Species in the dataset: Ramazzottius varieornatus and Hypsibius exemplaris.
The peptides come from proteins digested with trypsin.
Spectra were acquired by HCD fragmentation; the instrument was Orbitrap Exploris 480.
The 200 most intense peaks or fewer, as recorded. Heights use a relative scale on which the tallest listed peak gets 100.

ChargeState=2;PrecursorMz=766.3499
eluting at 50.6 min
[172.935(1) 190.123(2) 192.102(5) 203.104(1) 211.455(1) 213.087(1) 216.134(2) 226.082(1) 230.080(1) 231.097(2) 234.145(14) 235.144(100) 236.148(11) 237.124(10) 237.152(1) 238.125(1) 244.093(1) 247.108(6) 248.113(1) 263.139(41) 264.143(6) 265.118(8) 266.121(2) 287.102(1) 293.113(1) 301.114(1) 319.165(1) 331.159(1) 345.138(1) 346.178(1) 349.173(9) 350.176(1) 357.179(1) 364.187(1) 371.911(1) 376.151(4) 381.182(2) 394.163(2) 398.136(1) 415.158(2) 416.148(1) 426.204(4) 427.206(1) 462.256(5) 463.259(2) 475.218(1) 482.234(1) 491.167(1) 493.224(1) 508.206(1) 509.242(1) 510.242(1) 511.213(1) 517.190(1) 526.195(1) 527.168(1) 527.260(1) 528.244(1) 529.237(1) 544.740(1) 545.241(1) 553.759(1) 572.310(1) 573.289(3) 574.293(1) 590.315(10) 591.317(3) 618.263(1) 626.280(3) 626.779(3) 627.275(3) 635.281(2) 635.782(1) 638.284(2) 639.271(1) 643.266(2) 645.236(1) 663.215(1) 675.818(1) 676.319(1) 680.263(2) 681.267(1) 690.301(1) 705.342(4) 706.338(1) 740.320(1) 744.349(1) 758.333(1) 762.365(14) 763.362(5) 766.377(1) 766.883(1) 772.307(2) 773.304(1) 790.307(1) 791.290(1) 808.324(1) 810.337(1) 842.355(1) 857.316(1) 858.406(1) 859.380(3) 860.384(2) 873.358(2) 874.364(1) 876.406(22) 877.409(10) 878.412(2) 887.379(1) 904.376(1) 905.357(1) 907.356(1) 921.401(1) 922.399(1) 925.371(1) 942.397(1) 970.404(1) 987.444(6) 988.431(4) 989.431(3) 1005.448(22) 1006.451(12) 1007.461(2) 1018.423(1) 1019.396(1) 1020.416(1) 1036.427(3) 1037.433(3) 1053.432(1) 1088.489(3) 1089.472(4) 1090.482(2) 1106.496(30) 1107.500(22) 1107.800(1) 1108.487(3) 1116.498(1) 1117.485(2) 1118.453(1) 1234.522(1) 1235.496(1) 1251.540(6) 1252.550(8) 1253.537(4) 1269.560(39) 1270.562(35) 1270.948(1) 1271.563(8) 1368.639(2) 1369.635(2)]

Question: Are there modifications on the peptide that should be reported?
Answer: None to report.

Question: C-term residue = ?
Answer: K, lysine.

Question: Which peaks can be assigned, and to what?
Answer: 234.145: y2; 349.173: y3; 462.256: y4; 590.315: y5; 705.342: y6; 762.365: y7; 876.406: y8; 1005.448: y9; 1106.496: y10; 1269.560: y11; 635.281: y11^2; 1368.639: y12; 263.139: b2; 426.204: b3; 216.134: y2-H2O; 331.159: y3-H2O; 572.310: y5-H2O; 573.289: y5-NH3; 744.349: y7-H2O; 859.380: y8-NH3; 987.444: y9-H2O; 988.431: y9-NH3; 1088.489: y10-H2O; 1089.472: y10-NH3; 545.241: y10-NH3^2; 1251.540: y11-H2O; 626.280: y11-H2O^2; 675.818: y12-H2O^2; 509.242: b4-H2O; 638.284: b5-H2O; 810.337: b7-NH3; 235.144: a2; 203.104: int TE-CO; 213.087: int TE-H2O; 226.082: int EN-H2O; 231.097: int TE; 237.124: int YT-CO; 244.093: int EN; 247.108: int YT-H2O; 265.118: int YT; 287.102: int NGD; 301.114: int ENG; 346.178: int VYT-H2O; 357.179: int DQL; 364.187: int VYT; 376.151: int YTE-H2O; 394.163: int YTE; 415.158: int NGDQ; 508.206: int YTEN; 236.148: a2 13C; 237.152: a2 13C2; 238.125: int YT-CO 13C; 248.113: int YT-H2O 13C; 264.143: b2 13C; 266.121: int YT 13C; 350.176: y3 13C; 427.206: b3 13C; 463.259: y4 13C; 510.242: b4-H2O 13C; 574.293: y5-NH3 13C; 591.317: y5 13C; 626.779: y11-H2O^2 13C; 635.782: y11^2 13C; 676.319: y12-H2O^2 13C; 763.362: y7 13C; 860.384: y8-NH3 13C; 877.409: y8 13C; 878.412: y8 13C2; 989.431: y9-NH3 13C; 1006.451: y9 13C; 1007.461: y9 13C2; 1090.482: y10-NH3 13C; 1107.500: y10 13C; 1252.550: y11-H2O 13C; 1270.562: y11 13C; 1271.563: y11 13C2; 1369.635: y12 13C

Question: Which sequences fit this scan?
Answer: YVYTENGDQLDSK
Confidence in the match: near certain
Competing matches: nothing close

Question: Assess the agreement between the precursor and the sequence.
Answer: The error is +0.9 ppm relative to the theoretical m/z of 766.3492.

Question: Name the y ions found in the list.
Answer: y2, y3, y4, y5, y6, y7, y8, y9, y10, y11 and y12.

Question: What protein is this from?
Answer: SAHS6 (RvY_02421-1, A0A1D1UJP0, Ramazzottius varieornatus), residues 117 to 129.